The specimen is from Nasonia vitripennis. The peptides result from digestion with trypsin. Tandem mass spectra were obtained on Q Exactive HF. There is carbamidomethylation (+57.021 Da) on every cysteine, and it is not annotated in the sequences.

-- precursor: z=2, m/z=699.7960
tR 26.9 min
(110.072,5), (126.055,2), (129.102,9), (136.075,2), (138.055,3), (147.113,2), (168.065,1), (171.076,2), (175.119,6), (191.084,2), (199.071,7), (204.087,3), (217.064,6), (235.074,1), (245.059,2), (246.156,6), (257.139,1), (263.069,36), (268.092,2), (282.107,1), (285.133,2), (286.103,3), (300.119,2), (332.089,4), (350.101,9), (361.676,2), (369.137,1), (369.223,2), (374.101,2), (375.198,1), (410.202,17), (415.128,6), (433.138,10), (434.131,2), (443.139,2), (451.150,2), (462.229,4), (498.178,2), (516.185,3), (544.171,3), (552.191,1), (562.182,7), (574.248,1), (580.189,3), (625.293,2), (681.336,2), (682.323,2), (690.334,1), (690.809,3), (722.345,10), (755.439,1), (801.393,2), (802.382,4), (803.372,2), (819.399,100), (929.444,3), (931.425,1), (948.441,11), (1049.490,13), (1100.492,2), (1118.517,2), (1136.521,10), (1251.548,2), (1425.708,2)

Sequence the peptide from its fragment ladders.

A neutral mass of 1397.577 Da follows from the precursor at m/z 699.7960 with charge 2+.

With water plus a proton (19.018) as the starting point, the y ladder from the C-terminus reads:
y1 175.119: +156.101 = R
y2 246.156: +71.037 = A
y3 375.198: +129.042 = E
y4 462.229: +87.031 = S
y5 625.293: +163.064 = Y
y6 722.345: +97.052 = P
y7 819.399: +97.054 = P
y8 948.441: +129.042 = E
y9 1049.490: +101.049 = T
y10 1136.521: +87.031 = S
y11 1251.548: +115.027 = D
How far from the last y ion to MH+? 147.04 = M(+15.99)

b ions, from the N-terminus, starting at a proton (1.007):
b2 263.069: +262.062 = a gap (could be D + M(+15.99), or M + M, in either order)
b3 350.101: +87.032 = S
b4 451.150: +101.049 = T
b5 580.189: +129.039 = E

The sequence assigned to this spectrum is M[Oxidation]DSTEPPYSEAR, and its computed mass is 1397.577 Da.

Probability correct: 99%
Marked peaks: 175.119 y(1); 246.156 y(2); 375.198 y(3); 462.229 y(4); 625.293 y(5); 722.345 y(6); 361.676 y(6)^2; 819.399 y(7); 410.202 y(7)^2; 948.441 y(8); 1049.490 y(9); 1136.521 y(10); 1251.548 y(11); 263.069 b(2); 350.101 b(3); 451.150 b(4); 580.189 b(5); 801.393 y(7)-18; 1118.517 y(10)-18; 199.071 b(2)-64; 245.059 b(2)-18; 286.103 b(3)-64; 332.089 b(3)-18; 433.138 b(4)-18; 562.182 b(5)-18; 235.074 a(2); 574.248 int(PPYSE); 136.075 imm Y